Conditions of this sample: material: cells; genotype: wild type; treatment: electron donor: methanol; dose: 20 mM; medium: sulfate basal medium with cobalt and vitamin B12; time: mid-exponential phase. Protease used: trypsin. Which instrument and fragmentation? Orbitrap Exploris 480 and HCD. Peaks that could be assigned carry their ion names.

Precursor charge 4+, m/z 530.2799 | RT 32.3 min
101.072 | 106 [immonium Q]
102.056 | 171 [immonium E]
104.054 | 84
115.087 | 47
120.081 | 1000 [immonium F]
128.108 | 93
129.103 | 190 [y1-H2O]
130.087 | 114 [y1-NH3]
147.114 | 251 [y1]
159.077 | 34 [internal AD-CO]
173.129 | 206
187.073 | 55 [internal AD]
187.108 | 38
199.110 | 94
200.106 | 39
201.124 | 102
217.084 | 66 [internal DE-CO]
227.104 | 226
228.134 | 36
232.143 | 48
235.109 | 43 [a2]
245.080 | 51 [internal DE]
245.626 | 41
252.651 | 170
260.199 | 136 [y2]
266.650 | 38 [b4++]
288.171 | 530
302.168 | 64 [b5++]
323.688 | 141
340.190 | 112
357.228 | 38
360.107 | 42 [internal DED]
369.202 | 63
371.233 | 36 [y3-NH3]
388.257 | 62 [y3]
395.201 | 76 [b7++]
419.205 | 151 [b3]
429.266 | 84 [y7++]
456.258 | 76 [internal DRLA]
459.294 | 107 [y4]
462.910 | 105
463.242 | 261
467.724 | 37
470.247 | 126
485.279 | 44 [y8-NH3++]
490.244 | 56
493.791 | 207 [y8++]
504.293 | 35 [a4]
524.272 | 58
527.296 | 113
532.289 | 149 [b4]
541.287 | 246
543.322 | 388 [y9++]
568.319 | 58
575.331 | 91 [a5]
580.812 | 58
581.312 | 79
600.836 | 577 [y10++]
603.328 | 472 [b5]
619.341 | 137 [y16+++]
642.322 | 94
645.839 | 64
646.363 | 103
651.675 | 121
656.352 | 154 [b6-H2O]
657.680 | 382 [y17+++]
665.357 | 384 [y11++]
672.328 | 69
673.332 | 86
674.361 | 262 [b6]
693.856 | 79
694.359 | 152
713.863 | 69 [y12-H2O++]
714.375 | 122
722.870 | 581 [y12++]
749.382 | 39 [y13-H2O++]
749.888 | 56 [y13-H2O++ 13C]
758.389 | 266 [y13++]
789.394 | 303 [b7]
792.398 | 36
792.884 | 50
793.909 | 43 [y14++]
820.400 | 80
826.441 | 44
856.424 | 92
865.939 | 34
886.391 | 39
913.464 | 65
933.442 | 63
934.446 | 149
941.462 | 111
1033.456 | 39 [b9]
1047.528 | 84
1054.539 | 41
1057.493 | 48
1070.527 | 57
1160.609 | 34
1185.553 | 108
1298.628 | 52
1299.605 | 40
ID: FDRLAADEDVERELAQIK
Probability: 99%
Other possibilities: -
Mods: none
Formula: C91H148N26O32
Calculated monoisotopic mass: 2117.0753 Da
Mass error: +7.2 ppm
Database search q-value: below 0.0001
Precursor neutral mass: 2117.090 Da
Likely also present: VTPEIINFMATHGR/3 at m/z 529.28, with 201.12 [b2] | 232.14 [y2] | 369.20 [y3] | 470.25 [y4] | 541.29 [y5] | 672.33 [y6] | 933.44 [y8]